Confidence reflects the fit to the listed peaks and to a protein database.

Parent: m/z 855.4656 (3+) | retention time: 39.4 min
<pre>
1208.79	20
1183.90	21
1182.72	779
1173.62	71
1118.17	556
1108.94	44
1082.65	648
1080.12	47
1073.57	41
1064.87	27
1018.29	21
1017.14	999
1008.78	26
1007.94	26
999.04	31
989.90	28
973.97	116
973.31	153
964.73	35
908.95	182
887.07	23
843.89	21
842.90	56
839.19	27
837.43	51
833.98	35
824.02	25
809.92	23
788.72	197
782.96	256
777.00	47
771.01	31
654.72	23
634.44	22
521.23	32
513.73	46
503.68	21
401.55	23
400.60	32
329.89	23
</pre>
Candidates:
#1 SIEAMSEDGTFELLPKKEVSILK (prob. 90%)
Chemical formula: C114H190N26O38S | Calculated mass: 2563.3455 Da | Precursor mass error: +11.5 ppm | Backbone bonds with an ion: 7 of 22 | From protein: Small ribosomal subunit protein uS2 (rpsB, A0A2T5IKB4) | Organism: Trichococcus patagoniensis
Peak identities:
| m/z | ion |
|---|---|
| 634.44 | y11^2 |
| 782.96 | y21-H2O^3 |
| 788.72 | y21^3 |
| 908.95 | y16^2 |
| 973.31 | y17^2 |
| 1017.14 | y18^2 |
| 1082.65 | y19^2 |
| 1118.17 | y20^2 |
| 1182.72 | y21^2 |

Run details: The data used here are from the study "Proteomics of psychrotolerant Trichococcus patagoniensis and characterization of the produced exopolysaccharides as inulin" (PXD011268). The sample was taken from Trichococcus patagoniensis. Recorded for this sample: strain: DSM 18806T; material: cells; treatment: growth at 0 °C; extract: French press lysate, in-gel tryptic digest; fraction: gel slice c. The digest was prepared with trypsin. The peptide ions were fragmented by CID; the mass spectrometer was LTQ Orbitrap. Fragments were measured at unit resolution, so match them within 0.5 m/z.